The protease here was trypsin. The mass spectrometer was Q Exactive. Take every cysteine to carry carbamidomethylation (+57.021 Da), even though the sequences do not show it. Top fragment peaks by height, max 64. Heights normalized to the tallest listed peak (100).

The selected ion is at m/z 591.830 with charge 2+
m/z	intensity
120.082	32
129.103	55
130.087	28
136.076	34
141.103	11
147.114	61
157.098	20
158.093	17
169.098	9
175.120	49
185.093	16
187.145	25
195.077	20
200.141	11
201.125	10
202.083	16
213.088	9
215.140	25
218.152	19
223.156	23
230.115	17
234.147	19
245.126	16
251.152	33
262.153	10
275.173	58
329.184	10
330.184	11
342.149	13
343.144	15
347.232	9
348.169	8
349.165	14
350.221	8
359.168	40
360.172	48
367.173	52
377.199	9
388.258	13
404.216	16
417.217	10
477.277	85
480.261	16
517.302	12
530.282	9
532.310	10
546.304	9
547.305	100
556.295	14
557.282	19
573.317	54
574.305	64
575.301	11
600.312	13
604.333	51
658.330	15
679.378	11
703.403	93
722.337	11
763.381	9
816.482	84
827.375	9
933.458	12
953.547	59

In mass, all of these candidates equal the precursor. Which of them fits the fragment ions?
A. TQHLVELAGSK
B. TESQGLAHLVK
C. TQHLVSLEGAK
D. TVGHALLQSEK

Candidate C, TQHLVSLEGAK.

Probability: 99%
Fragment matches:
129.103	y1-H2O
130.087	y1-NH3
147.114	y1
200.141	y2-H2O
201.125	y2-NH3
213.088	b2-NH3
218.152	y2
223.156	internal HL-CO
230.115	b2
251.152	internal HL
275.173	y3
349.165	b3-H2O
350.221	internal HLV
367.173	b3
404.216	y4
477.277	y9^2
480.261	b4
517.302	y5
604.333	y6
703.403	y7
816.482	y8
953.547	y9